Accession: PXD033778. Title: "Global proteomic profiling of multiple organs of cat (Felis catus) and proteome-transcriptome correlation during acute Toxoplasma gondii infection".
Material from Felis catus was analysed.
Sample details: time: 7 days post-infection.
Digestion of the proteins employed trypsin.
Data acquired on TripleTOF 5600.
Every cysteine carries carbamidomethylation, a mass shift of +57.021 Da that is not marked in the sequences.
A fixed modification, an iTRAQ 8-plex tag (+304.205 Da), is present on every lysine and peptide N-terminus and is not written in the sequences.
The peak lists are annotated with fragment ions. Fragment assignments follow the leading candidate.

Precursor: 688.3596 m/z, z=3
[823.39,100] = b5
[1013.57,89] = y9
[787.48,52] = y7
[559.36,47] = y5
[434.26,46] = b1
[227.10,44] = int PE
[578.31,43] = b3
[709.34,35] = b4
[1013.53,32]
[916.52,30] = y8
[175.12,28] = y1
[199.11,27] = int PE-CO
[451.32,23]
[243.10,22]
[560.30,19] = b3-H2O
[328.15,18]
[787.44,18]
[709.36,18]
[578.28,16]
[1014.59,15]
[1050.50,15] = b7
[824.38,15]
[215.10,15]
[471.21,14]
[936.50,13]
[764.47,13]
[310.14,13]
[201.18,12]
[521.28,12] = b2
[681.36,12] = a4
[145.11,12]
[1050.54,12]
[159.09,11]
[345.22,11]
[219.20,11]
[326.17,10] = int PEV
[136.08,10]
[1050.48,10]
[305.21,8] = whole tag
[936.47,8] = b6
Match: ESGMNLNPEVEGTLIR (99%)
PTMs: only the fixed ones | Mass error: -4.9 ppm | Intensity explained: 65% | Source protein: Ribosome-recycling factor, mitochondrial (MRRF, A0ABI7X879) | Location: 241-256 | Species: Felis catus | Observed mass: 2062.057 Da